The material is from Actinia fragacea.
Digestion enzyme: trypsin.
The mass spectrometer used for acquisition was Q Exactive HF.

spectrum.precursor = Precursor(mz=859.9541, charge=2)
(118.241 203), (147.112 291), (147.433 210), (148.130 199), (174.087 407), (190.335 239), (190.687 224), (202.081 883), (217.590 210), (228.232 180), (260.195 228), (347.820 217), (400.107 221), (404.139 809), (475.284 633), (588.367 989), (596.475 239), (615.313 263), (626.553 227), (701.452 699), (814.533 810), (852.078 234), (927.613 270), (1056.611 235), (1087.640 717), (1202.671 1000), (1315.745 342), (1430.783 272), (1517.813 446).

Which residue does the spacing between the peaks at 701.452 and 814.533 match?
Measured gap 113.081 versus residue mass 113.084: a match to leucine or isoleucine (L/I).

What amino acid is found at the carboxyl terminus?
Lysine, i.e. K.

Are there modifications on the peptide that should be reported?
Yes. Mods: carbamidomethylation on C7.

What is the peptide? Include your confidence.
#1 NSSDLDC(cam)ILILNTIK, probability 99%

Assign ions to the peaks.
{"y(1)": 147.112, "y(2)": 260.195, "y(4)": 475.284, "y(5)": 588.367, "y(6)": 701.452, "y(7)": 814.533, "y(8)": 927.613, "y(9)": 1087.640, "y(10)": 1202.671, "y(11)": 1315.745, "y(12)": 1430.783, "y(13)": 1517.813, "b(2)": 202.081, "b(4)": 404.139, "a(2)": 174.087}

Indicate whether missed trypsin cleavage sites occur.
No.